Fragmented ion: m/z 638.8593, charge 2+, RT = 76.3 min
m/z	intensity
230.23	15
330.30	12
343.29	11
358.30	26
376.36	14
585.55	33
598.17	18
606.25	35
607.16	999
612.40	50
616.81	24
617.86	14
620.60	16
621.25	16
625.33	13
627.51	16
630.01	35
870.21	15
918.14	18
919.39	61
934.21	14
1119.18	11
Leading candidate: [TMT6plex]-EFDSLPALR
P(correct): 65%
Matched peaks: none made

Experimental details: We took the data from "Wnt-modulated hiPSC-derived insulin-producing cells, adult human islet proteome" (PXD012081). Organism: Homo sapiens. Sample details: run type: fraction series; material: hiPSC-derived pancreatic endocrine cells and adult pancreatic islets (mixed in TMT pool); extract: basic pH reversed-phase peptide fraction. Proteins were subjected to digestion with trypsin. Instrument: Orbitrap Fusion (fragmentation by CID). Expect fragment mass errors of up to 0.5 m/z.